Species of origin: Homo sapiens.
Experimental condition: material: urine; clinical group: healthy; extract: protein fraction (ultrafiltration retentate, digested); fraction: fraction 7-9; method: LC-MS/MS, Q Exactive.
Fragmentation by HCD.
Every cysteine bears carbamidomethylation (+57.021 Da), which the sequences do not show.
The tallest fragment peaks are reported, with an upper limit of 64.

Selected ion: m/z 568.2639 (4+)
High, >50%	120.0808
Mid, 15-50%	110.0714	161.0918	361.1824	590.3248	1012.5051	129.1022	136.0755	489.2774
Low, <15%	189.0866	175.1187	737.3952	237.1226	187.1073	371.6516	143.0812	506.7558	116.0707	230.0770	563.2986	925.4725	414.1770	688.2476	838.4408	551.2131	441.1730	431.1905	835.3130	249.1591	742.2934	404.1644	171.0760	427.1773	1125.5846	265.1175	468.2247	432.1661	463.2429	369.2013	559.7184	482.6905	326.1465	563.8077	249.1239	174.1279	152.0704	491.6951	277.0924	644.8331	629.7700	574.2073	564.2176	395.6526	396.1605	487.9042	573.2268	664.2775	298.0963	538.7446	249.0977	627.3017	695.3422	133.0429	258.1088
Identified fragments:
y1 +R: 175.1187
y3 +GE: 361.1824
y4 +K: 489.2774
y5 +T: 590.3248
y6 +F: 737.3952
y6^2: 369.2013
y7 +T: 838.4408
y8 +S: 925.4725
y8^2: 463.2429
y9 +S: 1012.5051
y9^2: 506.7558
y10 +L: 1125.5846
y10^2: 563.2986
y11^2 +Y: 644.8331
y16^3: 627.3017
b2 +TS: 189.0866
b8^2: 441.1730
b9^2 +T: 491.6951
b10^2 +Y: 573.2268
b11^2 +L: 629.7700
b2-H2O: 171.0760
b3-H2O: 258.1088
b8-H2O^2: 432.1661
b9-H2O^2: 482.6905
b10-H2O^2: 564.2176
b12-H2O^2: 664.2775
a2: 161.0918
TY-CO internal: 237.1226
TF internal: 249.1239
TY internal: 265.1175
imm. H: 110.0714
imm. F: 120.0808
imm. Y: 136.0755
Rank 1: TSSDHTDHTYLSSTFTKGER
Assignment confidence: 0.99
Alternatives: -
Modifications: none
Molecular formula: C95H144N28O37
Theoretical neutral mass: 2269.0247 Da
Protein match: Protein HEG homolog 1 (HEG1, Q9ULI3)
Residues: 547-566
Residues whose order the peaks leave open: T1-S2, S3-D4, H5-H8, G18-E19